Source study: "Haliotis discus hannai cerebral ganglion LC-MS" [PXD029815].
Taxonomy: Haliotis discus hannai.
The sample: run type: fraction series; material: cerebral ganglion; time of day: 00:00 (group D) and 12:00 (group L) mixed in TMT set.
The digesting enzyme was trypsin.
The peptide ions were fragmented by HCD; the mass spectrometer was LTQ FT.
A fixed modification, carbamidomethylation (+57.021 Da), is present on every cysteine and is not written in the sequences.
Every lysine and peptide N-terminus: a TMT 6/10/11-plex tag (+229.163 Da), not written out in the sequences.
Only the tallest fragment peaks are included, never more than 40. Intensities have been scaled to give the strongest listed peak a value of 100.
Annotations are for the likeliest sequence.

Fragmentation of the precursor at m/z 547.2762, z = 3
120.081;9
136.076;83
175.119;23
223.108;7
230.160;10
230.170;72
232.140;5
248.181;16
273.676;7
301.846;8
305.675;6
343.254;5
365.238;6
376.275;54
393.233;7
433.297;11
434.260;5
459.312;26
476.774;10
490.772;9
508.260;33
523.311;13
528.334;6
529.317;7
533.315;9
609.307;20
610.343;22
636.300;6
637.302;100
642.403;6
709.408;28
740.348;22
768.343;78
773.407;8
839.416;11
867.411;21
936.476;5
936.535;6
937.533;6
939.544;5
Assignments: 376.275 y(1); 523.311 y(2); 610.343 y(3); 305.675 y(3)^2; 773.407 y(4); 393.233 b(1); 508.260 b(2); 637.302 b(3); 768.343 b(4); 867.411 b(5); 459.312 y(2)-CH4SO; 273.676 y(3)-CH4SO^2; 709.408 y(4)-CH4SO; 365.238 a(1); 609.307 a(3); 740.348 a(4); 839.416 a(5); 136.076 imm Y; 230.170 intact tag
ID: YDEMVYSM[+15.9949]K
Estimated probability: 0.99
Modifications: oxidation on M8 | Formula: C67[13C]8H116N12[15N]2O22S2 | Theoretical neutral mass: 1638.8039 Da | Mass error: +1.7 ppm | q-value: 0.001 | From protein: 14-3-3 protein epsilon (A0A977THL8) | Location: 28-36 | Precursor neutral mass: 1638.807 Da | Order not shown by the fragments: none